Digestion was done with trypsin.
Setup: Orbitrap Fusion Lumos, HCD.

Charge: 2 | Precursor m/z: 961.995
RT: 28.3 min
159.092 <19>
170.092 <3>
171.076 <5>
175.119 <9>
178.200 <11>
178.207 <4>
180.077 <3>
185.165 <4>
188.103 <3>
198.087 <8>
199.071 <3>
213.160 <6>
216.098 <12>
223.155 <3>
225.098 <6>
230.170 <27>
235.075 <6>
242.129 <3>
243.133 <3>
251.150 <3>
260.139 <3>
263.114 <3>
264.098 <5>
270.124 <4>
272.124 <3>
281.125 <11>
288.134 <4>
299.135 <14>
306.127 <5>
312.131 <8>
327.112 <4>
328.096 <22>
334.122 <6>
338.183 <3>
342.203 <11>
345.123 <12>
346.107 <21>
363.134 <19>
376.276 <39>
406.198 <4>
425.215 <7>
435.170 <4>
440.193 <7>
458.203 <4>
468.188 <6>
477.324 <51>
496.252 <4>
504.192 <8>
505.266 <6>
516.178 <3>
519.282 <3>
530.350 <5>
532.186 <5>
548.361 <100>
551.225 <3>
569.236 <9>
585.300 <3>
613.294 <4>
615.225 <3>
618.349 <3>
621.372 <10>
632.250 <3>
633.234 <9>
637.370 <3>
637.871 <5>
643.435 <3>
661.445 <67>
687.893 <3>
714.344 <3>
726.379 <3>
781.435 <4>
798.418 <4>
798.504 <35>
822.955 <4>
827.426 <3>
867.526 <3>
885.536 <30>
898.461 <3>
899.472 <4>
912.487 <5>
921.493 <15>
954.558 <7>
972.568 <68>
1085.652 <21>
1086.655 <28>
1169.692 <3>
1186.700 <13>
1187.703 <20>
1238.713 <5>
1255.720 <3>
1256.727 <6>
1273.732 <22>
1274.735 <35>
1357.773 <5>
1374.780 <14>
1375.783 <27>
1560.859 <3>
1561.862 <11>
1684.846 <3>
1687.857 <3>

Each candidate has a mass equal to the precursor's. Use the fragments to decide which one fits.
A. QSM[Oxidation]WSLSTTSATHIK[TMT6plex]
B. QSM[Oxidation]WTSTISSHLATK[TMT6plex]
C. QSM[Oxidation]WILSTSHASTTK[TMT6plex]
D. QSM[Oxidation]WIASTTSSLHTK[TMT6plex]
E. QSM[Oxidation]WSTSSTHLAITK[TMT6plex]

Answer: B (QSM[Oxidation]WTSTISSHLATK[TMT6plex]). The number of matched b and y ions is 8 for A, 16 for B, 7 for C, 7 for D and 9 for E.

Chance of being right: 0.99
Peaks accounted for: 159.09 -> imm W; 188.10 -> a2; 198.09 -> b2-H2O; 199.07 -> b2-NH3; 216.10 -> b2; 223.16 -> int. HL-CO; 225.10 -> int. SH; 230.17 -> tag ion; 235.08 -> int. SM[Oxidation]; 251.15 -> int. HL; 260.14 -> int. WT-CO; 270.12 -> int. WT-H2O; 288.13 -> int. WT; 299.14 -> b3-CH4SO; 306.13 -> int. M[Oxidation]W-CO; 312.13 -> int. SSH; 334.12 -> int. M[Oxidation]W; 338.18 -> int. SHL; 345.12 -> b3-H2O; 346.11 -> b3-NH3; 363.13 -> b3; 376.28 -> y1; 425.22 -> int. ISSH; 435.17 -> int. M[Oxidation]WT; 477.32 -> y2; 530.35 -> y3-H2O; 532.19 -> b4-NH3; 548.36 -> y3; 632.25 -> b5-H2O; 633.23 -> b5-NH3; 637.37 -> y10²⁺; 643.44 -> y4-H2O; 661.45 -> y4; 687.89 -> y11²⁺; 798.50 -> y5; 867.53 -> y6-H2O; 885.54 -> y6; 954.56 -> y7-H2O; 972.57 -> y7; 1085.65 -> y8; 1086.66 -> y8 M+1; 1186.70 -> y9; 1255.72 -> y10-H2O; 1273.73 -> y10; 1374.78 -> y11; 1560.86 -> y12